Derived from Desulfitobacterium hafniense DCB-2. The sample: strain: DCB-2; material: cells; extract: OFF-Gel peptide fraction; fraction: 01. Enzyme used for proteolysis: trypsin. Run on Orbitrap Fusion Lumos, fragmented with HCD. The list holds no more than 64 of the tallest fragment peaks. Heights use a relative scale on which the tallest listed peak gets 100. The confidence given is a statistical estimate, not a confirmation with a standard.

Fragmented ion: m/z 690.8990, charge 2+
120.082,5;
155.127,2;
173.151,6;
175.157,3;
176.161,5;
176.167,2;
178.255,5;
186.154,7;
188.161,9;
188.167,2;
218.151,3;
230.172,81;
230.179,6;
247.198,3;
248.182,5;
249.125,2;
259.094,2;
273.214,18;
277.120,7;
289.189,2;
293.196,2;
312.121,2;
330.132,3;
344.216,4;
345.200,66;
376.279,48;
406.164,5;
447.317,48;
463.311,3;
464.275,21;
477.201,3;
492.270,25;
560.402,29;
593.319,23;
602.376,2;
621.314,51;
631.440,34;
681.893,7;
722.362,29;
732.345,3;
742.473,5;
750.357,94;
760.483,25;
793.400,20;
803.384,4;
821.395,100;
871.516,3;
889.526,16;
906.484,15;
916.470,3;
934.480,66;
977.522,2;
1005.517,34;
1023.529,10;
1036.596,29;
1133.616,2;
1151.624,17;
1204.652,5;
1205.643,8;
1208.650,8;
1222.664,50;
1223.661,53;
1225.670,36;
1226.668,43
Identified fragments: y1 (376.28), y2 (447.32), y3 (560.40), y4 (631.44), y5 (760.48), y6 (889.53), y7 (1036.60), b1 (345.20), b2 (492.27), b3 (621.31), b4 (750.36), b5 (821.40), b6 (934.48), b7 (1005.52), y5-H2O (742.47), y6-H2O (871.52), b4-H2O (732.35), b5-H2O (803.38), b6-H2O (916.47), a2 (464.28), a3 (593.32), a4 (722.36), a5 (793.40), a6 (906.48), a7 (977.52), p-H2O²⁺ (681.89), int(FE-CO) (249.13), int(EE) (259.09), int(FE) (277.12), int(EEA-H2O) (312.12), int(EEA) (330.13), int(FEE) (406.16), int(FEEA) (477.20), Imm-F (120.08), whole tag (230.17)
Interpretation: (+229.16)-DFEEALAK(+229.16)
P(correct): 99%
Formula: C57[13C]8H103N11[15N]2O19
Calculated mass: 1379.7702 Da
Error: +9.6 ppm
Explained intensity: 74%
From protein: Glutamyl-tRNA(Gln) amidotransferase subunit A (gatA, B8FP46)
Location: 388-395
Taxon: Desulfitobacterium hafniense